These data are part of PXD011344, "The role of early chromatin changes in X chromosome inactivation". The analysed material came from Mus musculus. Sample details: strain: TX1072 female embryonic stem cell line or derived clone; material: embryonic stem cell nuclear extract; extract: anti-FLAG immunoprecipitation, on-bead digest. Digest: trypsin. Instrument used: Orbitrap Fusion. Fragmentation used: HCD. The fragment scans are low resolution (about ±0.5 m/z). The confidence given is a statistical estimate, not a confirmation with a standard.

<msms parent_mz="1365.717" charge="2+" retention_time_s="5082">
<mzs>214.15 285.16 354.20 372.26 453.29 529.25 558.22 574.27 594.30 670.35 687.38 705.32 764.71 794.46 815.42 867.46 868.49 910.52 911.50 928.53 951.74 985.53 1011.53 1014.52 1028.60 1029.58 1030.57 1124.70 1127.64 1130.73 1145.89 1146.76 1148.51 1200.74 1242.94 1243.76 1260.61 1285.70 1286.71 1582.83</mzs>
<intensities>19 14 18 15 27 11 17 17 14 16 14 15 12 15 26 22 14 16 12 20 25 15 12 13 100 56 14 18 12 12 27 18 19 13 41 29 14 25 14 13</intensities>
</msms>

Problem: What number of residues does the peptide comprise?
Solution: Number of residues: 26.

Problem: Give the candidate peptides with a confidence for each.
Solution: NVASVCLQIGYPTVASVPHSIINGYK - 99%

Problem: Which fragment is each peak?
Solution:
  214.15 b2
  285.16 b3
  354.20 b4-H2O
  372.26 b4
  453.29 b5-H2O
  574.27 b6
  594.30 y5
  670.35 b7-NH3
  687.38 b7
  794.46 y7
  815.42 b8
  910.52 b9-H2O
  928.53 b9
  985.53 b10
  1011.53 y9-NH3
  1028.60 y9
  1029.58 y9 isotope
  1127.64 y10
  1130.73 y21²⁺ or b11-H2O
  1148.51 b11
  1285.70 y12
  1286.71 y12 isotope
  1582.83 y15

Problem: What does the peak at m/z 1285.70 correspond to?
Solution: m/z 1285.70 = y12; the last 12 residues (ASVPHSIINGYK), charge 1+.

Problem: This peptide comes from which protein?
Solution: Large ribosomal subunit protein uL10 (Rplp0, P14869), residues 221 to 246.